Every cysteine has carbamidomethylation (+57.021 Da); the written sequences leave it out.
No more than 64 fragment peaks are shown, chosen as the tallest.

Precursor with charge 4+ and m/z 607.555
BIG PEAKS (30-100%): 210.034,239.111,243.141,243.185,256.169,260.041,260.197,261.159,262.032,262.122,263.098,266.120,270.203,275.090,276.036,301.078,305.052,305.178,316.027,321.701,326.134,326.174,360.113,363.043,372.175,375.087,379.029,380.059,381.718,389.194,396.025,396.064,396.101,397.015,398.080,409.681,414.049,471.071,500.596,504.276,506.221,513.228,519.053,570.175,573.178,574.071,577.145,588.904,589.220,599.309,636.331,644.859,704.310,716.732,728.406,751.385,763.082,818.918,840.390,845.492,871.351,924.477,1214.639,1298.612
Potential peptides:
1) IEKETLPESTSLDSFNDFLNK (low)
Annotation:
y2	261.159
y4-NH3	504.276
b11-H2O(2+)	599.309
y5	636.331

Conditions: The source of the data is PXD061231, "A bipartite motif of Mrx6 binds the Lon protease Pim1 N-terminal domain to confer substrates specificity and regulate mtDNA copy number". The sample was sourced from Saccharomyces cerevisiae. Cleavage enzyme: trypsin. Acquisition instrument: impact II. Peaks come from MaxQuant's processed lists, in which most multiply charged fragments are given as 1+.